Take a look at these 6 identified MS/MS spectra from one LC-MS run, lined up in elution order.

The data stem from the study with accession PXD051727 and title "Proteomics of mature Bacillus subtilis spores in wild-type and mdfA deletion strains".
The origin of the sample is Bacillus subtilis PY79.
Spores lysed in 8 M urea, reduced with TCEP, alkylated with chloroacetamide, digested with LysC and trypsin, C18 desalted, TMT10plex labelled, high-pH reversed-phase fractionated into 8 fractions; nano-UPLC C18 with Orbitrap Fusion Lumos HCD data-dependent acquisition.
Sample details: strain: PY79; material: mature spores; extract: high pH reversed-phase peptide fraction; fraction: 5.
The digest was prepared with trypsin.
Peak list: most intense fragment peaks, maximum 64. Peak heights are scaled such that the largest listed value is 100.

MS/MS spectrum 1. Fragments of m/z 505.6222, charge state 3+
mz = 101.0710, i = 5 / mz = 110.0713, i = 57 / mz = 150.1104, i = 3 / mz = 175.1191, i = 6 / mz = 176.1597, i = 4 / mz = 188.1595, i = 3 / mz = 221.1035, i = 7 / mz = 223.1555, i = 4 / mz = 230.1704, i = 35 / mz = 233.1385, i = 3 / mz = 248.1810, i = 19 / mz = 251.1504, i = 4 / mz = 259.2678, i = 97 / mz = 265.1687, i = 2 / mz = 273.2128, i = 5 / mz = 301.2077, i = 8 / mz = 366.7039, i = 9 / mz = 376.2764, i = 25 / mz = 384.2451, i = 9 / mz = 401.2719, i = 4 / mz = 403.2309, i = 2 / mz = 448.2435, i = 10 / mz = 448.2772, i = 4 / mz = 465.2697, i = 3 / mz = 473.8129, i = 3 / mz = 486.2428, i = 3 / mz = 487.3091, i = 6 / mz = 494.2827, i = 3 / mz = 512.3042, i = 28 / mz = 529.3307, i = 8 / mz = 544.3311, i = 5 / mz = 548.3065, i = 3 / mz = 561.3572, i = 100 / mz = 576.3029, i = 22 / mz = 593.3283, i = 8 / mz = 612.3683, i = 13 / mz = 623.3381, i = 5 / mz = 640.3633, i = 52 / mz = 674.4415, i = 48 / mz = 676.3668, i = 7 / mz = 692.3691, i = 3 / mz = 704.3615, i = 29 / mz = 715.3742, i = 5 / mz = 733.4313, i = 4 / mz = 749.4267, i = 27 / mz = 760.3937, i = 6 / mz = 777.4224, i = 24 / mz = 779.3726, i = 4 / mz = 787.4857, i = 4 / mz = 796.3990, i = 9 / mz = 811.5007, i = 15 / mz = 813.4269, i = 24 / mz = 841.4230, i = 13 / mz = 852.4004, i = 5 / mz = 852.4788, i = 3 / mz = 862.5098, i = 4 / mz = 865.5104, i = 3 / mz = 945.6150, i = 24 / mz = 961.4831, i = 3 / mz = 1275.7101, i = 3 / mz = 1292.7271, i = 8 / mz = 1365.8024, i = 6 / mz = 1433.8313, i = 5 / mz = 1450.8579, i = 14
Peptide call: (tmt)-AM(ox)QQHLGQK(tmt)
Probability: 0.99
Chemical formula: C59[13C]8H113N17[15N]2O18S
Error: +0.5 ppm
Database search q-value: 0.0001
Annotation:
mz,ion
101.0710,imm Q
110.0713,imm H
230.1704,cleaved tag
273.2128,a(1)
301.2077,b(1)
376.2764,y(1)
384.2451,b(2)-CH4SO
448.2435,b(2)
487.3091,y(2)-NH3
512.3042,b(3)-CH4SO
544.3311,y(3)-NH3
548.3065,a(3)
561.3572,y(3)
576.3029,b(3)
640.3633,b(4)-CH4SO
674.4415,y(4)
676.3668,a(4)
704.3615,b(4)
777.4224,b(5)-CH4SO
811.5007,y(5)
813.4269,a(5)
841.4230,b(5)

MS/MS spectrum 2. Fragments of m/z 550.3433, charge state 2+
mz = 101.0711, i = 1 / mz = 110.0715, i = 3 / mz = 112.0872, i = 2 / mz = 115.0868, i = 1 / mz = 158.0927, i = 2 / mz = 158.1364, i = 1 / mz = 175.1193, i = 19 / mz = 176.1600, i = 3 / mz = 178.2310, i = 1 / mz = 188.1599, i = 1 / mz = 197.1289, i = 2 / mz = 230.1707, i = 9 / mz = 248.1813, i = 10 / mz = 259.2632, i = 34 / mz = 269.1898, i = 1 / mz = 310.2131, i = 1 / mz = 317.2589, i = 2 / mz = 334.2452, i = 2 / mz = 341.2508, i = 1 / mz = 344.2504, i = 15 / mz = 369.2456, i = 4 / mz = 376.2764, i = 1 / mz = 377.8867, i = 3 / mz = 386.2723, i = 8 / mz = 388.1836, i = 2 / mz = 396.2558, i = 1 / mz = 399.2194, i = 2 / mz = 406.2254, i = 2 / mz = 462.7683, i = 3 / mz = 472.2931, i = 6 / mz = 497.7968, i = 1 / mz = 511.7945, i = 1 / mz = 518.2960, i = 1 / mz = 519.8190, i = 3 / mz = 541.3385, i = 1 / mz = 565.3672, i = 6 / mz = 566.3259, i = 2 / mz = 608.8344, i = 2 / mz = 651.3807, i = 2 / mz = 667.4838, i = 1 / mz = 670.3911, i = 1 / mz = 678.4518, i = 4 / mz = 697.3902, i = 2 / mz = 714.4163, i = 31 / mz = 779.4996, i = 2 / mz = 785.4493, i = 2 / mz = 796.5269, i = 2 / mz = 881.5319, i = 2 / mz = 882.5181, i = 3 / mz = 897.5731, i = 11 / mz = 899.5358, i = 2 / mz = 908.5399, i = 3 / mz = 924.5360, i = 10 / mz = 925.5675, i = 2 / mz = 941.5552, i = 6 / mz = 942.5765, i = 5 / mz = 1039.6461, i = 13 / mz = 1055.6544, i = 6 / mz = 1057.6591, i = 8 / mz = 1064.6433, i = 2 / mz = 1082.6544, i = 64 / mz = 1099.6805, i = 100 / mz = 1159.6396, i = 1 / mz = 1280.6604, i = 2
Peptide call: (tmt)-RPVITER
Probability: 0.99
Chemical formula: C45[13C]4H87N14[15N]O13
Error: +0.7 ppm
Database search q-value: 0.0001
Annotation:
mz,ion
112.0872,imm R-NH3
158.0927,y(1)-NH3
175.1193,y(1)
230.1707,cleaved tag
386.2723,b(1)
388.1836,y(3)-NH3
518.2960,y(4)
541.3385,p-H2O++
565.3672,b(3)-NH3
678.4518,b(4)-NH3
697.3902,y(6)-NH3
714.4163,y(6)
779.4996,b(5)-NH3
796.5269,b(5)
897.5731,a(6)
908.5399,b(6)-NH3
925.5675,b(6)
1099.6805,p

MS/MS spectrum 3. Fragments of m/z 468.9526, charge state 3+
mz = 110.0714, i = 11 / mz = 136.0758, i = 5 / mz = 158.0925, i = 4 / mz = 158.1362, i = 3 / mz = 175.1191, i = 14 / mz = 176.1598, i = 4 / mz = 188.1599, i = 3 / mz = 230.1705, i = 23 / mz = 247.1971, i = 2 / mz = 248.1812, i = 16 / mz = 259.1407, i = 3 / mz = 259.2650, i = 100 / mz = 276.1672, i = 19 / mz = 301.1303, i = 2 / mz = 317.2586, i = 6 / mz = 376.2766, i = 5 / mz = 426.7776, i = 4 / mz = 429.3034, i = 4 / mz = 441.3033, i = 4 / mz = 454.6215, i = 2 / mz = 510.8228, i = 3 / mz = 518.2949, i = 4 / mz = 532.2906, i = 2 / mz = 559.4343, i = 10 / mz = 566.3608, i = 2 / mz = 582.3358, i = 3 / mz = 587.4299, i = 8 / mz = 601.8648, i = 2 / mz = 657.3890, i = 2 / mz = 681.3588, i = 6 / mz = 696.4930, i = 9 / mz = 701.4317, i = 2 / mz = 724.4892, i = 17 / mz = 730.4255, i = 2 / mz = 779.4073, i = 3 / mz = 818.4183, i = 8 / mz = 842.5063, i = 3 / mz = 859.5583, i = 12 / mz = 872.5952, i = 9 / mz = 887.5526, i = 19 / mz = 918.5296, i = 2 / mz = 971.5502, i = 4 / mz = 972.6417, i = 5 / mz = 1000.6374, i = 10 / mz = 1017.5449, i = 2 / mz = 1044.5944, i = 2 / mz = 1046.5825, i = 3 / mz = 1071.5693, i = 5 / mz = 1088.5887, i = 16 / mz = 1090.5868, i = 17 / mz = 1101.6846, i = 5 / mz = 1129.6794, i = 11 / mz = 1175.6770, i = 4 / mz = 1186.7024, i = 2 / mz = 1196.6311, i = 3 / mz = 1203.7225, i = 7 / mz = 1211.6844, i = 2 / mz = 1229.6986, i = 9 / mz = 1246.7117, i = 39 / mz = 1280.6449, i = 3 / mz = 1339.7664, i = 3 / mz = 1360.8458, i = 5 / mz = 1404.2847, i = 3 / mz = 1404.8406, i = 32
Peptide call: (tmt)-K(tmt)HYLETR
Probability: 0.99
Chemical formula: C58[13C]8H107N15[15N]2O16
Error: +4.9 ppm
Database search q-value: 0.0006
Annotation:
mz,ion
110.0714,imm H
136.0758,imm Y
158.0925,y(1)-NH3
175.1191,y(1)
230.1705,cleaved tag
259.1407,y(2)-NH3
276.1672,y(2)
518.2949,y(4)
559.4343,a(1)
587.4299,b(1)
681.3588,y(5)
696.4930,a(2)
724.4892,b(2)
818.4183,y(6)
859.5583,a(3)
887.5526,b(3)
972.6417,a(4)
1000.6374,b(4)
1101.6846,a(5)
1129.6794,b(5)
1404.8406,p

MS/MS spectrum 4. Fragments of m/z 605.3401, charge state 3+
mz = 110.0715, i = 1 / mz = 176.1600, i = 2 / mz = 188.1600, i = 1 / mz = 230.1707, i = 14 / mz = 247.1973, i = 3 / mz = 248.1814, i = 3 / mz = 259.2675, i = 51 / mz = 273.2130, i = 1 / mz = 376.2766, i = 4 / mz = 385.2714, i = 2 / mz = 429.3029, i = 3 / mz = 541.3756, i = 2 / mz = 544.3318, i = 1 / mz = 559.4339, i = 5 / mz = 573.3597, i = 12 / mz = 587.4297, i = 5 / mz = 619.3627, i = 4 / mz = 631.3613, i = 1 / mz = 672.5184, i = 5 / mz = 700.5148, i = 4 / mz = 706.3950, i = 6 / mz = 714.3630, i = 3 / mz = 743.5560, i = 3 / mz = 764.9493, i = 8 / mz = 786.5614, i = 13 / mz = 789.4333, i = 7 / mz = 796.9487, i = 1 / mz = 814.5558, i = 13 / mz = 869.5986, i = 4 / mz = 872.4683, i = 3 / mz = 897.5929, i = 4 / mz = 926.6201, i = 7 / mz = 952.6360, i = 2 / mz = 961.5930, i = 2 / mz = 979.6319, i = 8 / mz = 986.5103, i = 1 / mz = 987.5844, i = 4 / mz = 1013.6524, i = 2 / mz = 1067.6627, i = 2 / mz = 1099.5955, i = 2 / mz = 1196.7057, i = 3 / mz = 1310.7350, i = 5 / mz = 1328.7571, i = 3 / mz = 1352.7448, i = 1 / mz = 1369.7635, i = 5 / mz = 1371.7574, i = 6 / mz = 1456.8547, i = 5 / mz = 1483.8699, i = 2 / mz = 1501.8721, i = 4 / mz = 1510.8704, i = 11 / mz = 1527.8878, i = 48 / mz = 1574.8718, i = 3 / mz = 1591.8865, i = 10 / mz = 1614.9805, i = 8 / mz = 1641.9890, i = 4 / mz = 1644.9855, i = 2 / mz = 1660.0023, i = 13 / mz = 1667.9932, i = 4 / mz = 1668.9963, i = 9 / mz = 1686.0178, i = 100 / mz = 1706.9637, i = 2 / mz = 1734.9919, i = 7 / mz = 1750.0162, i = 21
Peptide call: (tmt)-K(tmt)LNM(ox)M(ox)SENK(tmt)
Probability: 0.90
Chemical formula: C68[13C]12H139N16[15N]3O23S2
Error: -3.4 ppm
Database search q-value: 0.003
Annotation:
mz,ion
230.1707,cleaved tag
376.2766,y(1)
559.4339,a(1)
587.4297,b(1)
619.3627,y(3)
672.5184,a(2)
700.5148,b(2)
706.3950,y(4)
786.5614,a(3)
789.4333,y(5)-CH4SO
814.5558,b(3)
897.5929,b(4)-CH4SO
961.5930,b(4)

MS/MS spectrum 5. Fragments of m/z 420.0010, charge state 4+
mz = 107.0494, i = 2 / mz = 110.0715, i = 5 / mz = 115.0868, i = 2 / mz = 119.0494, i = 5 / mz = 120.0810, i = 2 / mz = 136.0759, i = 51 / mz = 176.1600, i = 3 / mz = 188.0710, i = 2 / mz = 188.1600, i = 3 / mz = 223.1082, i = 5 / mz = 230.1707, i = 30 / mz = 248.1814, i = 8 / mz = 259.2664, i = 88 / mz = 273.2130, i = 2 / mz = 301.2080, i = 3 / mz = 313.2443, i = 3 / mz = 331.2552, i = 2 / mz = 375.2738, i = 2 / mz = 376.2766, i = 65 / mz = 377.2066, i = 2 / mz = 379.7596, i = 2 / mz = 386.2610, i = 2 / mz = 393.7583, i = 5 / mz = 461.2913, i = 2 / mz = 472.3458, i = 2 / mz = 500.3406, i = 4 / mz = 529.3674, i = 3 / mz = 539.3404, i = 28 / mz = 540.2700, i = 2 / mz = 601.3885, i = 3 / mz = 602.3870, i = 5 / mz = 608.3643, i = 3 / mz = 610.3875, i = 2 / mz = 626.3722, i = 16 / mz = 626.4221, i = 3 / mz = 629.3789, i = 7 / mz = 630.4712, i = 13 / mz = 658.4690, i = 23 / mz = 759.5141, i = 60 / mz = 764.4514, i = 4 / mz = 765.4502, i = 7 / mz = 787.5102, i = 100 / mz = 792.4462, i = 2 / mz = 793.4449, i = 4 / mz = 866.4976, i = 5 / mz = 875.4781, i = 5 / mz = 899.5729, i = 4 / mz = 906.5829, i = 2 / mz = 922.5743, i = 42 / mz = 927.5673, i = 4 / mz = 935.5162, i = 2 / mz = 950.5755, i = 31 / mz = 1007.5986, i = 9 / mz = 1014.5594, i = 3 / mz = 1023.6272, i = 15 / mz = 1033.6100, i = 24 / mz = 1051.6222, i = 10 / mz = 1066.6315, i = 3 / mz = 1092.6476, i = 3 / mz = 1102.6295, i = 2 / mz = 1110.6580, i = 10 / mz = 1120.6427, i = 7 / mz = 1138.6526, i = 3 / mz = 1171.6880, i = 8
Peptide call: (tmt)-AK(tmt)EYTSYK(tmt)
Probability: 0.99
Chemical formula: C69[13C]12H128N13[15N]3O21
Error: -0.3 ppm
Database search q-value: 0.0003
Annotation:
mz,ion
136.0759,imm Y
230.1707,cleaved tag
273.2130,a(1)
301.2080,b(1)
376.2766,y(1)
539.3404,y(2)
608.3643,y(3)-H2O
626.3722,y(3)
630.4712,a(2)
658.4690,b(2)
759.5141,a(3)
787.5102,b(3)
922.5743,a(4)
950.5755,b(4)
1023.6272,a(5)
1033.6100,b(5)-H2O
1051.6222,b(5)
1110.6580,a(6)
1120.6427,b(6)-H2O
1138.6526,b(6)

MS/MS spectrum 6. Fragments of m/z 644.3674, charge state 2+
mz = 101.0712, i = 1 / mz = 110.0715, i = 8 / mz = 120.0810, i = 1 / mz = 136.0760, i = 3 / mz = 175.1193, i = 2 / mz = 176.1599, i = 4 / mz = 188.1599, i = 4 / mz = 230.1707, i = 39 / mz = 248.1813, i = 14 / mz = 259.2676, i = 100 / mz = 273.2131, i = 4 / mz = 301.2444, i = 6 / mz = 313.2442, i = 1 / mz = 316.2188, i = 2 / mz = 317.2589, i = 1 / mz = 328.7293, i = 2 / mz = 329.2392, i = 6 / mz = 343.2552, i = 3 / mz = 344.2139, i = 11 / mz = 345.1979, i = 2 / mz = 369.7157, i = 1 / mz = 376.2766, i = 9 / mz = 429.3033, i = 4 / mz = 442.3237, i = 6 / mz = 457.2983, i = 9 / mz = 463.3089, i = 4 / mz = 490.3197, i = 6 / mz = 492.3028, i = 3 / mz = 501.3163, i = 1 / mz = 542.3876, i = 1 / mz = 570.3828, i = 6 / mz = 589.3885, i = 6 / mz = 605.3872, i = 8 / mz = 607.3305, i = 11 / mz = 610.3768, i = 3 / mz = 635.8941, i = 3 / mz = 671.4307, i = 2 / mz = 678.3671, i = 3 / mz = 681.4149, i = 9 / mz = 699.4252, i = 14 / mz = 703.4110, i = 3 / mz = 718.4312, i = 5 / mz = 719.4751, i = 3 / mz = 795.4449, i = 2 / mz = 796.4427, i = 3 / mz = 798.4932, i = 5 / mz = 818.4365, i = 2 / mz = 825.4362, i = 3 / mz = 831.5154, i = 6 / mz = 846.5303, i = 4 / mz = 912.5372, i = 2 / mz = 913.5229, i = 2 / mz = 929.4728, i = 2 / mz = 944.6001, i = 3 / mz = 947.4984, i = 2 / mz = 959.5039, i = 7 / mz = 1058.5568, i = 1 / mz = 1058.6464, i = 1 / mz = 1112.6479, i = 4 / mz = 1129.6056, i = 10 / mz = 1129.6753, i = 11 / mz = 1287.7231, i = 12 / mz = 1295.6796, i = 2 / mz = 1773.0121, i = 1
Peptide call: (tmt)-VYDAFSK(tmt)
Probability: 0.90
Chemical formula: C55[13C]8H96N10[15N]2O16
Error: -5.7 ppm
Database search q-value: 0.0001
Annotation:
mz,ion
120.0810,imm F
136.0760,imm Y
230.1707,cleaved tag
301.2444,a(1)
329.2392,b(1)
376.2766,y(1)
463.3089,y(2)
492.3028,b(2)
607.3305,b(3)
610.3768,y(3)
678.3671,b(4)
681.4149,y(4)
796.4427,y(5)
825.4362,b(5)
959.5039,y(6)
Further peaks fit a co-eluting peptide: (tmt)-NLLEVNK(tmt), 2+, precursor 644.41. Ions: b(2) 457.2983, y(2) 490.3197, b(3) 570.3828, y(3) 589.3885, b(4) 699.4252, y(4) 718.4312, b(5) 798.4932, y(5) 831.5154, b(6) 912.5372, y(6) 944.6001